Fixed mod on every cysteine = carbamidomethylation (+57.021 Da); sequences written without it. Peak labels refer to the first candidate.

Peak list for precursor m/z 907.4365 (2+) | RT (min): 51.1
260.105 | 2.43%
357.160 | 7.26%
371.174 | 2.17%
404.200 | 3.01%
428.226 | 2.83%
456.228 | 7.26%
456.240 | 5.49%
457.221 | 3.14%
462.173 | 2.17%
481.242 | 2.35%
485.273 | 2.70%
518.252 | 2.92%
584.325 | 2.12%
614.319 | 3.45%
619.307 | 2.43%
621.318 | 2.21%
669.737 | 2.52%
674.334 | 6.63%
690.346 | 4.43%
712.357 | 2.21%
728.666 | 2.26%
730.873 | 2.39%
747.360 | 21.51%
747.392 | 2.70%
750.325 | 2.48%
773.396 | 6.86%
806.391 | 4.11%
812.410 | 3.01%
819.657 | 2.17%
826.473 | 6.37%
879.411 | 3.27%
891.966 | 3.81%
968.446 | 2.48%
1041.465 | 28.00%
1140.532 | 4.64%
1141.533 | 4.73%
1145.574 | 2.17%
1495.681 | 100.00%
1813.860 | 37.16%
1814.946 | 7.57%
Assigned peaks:
m/z 518.252: y4
m/z 619.307: y5
m/z 690.346: y6
m/z 747.360: y7
m/z 1041.465: y9
m/z 1140.532: y10
m/z 674.334: b6
m/z 773.396: b7
m/z 1813.860: p
m/z 260.105: int(MGA)
m/z 357.160: int(PCV)
m/z 371.174: int(LPC)
m/z 456.228: int(PCVV)
m/z 750.325: int(PCVVYM)
m/z 1141.533: y10 M+1
Peptide candidates:
1. FGLPCVVYMGATDVER: 90%
Elemental formula: C80H124N20O24S2 | Monoisotopic mass: 1812.8539 Da | Precursor error: +2.5 ppm | Share of listed intensity explained: 44% | Protein match: Tryptophan synthase beta chain (trpB, P12290) | Organism: Caulobacter vibrioides

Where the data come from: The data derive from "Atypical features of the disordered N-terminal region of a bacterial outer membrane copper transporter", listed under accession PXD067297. Organism: Caulobacter vibrioides NA1000. Sample details: strain: NA1000; medium: PYE. The protease used was trypsin. Spectrometer: timsTOF Pro.